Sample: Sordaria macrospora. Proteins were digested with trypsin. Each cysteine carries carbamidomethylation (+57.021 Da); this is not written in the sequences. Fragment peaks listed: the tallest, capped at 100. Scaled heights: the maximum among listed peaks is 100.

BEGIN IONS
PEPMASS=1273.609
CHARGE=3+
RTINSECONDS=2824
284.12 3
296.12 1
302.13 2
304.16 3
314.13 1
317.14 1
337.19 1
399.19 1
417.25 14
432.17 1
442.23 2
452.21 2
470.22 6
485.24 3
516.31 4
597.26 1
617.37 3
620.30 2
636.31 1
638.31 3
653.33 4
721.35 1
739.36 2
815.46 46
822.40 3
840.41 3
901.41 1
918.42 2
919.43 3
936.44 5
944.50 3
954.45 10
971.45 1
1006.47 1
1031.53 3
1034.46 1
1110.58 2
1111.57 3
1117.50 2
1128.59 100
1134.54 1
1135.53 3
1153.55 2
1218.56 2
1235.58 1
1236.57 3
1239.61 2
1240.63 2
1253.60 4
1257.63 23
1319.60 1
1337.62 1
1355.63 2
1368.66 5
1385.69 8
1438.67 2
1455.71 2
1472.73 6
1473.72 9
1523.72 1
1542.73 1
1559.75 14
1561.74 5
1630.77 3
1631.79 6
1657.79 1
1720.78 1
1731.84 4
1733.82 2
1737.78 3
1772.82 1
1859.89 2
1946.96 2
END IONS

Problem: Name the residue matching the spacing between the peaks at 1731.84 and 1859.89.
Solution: The residue matching the gap of 128.05 is glutamine (Q), residue mass 128.06.

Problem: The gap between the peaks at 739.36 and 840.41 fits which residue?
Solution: The spacing of 101.05 matches threonine (T), whose residue mass is 101.05.

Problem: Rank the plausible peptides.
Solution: ATEPAPATTNPTTTTTTNTSQTASSQEPSEPTTVLER - near certain, 99%

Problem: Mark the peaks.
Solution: y10 1128.59, y7 815.46, y11 1257.63, y14 1559.75, y3 417.25, b10 954.45, y13+i 1473.72, y12 1385.69, b5 470.22, y13 1472.73, b10-18 936.44, y12-17 1368.66, b13 1253.60, y16 1731.84, y4 516.31, b7 638.31, y9 1031.53, PATTN internal 485.24, y2 304.16, b3-18 284.12, b9 840.41, y8 944.50, b12-17 1135.53, y10-17 1111.57, b13-17 1236.57, y5 617.37, b9-18 822.40, b8 739.36, b7-18 620.30, y10-18 1110.58, y11-18 1239.61, b5-18 452.21, a5 442.23, y17 1859.89, b15-17 1438.67, b15 1455.71, b3 302.13, EPS-18 internal 296.12, b12-18 1134.54, b13-18 1235.58, y14-17 1542.73, EPS internal 314.13, b14-17 1337.62, PAPA internal 337.19, b17 1657.79, b8-18 721.35, SSQE internal 432.17, TTN internal 317.14, b4 399.19

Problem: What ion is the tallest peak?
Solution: Assignment for m/z 1128.59: y10, i.e. the last 10 residues (PSEPTTVLER), charge 1+.

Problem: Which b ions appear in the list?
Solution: b3, b4, b5, b7, b8, b9, b10, b13, b15 and b17.